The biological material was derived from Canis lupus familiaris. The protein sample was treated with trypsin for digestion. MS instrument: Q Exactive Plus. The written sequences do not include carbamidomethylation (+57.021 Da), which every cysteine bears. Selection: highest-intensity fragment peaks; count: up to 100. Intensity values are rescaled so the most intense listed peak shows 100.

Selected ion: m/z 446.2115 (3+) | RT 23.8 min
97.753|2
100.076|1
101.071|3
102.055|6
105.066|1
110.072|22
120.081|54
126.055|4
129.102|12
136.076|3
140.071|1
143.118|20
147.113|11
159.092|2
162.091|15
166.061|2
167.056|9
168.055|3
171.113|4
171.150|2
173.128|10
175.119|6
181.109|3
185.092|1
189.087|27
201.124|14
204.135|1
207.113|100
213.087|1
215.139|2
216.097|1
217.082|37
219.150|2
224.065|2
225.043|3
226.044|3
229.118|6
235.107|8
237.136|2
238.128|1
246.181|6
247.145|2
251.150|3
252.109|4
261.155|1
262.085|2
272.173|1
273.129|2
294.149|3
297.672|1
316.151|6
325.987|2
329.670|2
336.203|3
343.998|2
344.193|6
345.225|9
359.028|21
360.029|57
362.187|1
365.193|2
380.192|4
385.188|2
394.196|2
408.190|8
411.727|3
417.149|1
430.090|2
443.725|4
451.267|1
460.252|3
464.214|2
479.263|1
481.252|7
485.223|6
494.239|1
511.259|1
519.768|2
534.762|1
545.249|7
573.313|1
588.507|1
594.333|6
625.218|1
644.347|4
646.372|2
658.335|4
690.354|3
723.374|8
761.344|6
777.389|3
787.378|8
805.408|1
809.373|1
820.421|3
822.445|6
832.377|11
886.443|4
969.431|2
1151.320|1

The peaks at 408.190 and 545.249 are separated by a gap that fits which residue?
The observed gap, 137.059, agrees with the residue mass of histidine (H), 137.059.

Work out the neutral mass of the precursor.
Neutral mass = 3 × (m/z − 1.00728) = 1335.613 Da.

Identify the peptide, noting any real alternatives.
SFSEVELHNM(ox)K (high)

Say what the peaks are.
y1 at 147.113; y2 at 294.149; y3 at 408.190; y4 at 545.249; y4++ at 273.129; y5 at 658.335; y5++ at 329.670; y6 at 787.378; y6++ at 394.196; y7 at 886.443; y7++ at 443.725; b2 at 235.107; y1-H2O at 129.102; y3-CH4SO at 344.193; y4-CH4SO at 481.252; y5-CH4SO at 594.333; y5-CH4SO++ at 297.672; y6-CH4SO at 723.374; y6-H2O++ at 385.188; y7-CH4SO at 822.445; y7-CH4SO++ at 411.727; a2 at 207.113; internal SEV at 316.151; internal LHN at 365.193; internal ELH at 380.192; internal VELH at 479.263; internal ELHN at 494.239; imm(E) at 102.055; imm(H) at 110.072; imm(F) at 120.081

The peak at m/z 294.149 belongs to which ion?
The ion observed at m/z 294.149 is y2. It represents the last 2 residues (MK), charge 1+.

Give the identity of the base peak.
For m/z 207.113, the assignment is a2: the first 2 residues (SF), charge 1+, minus CO.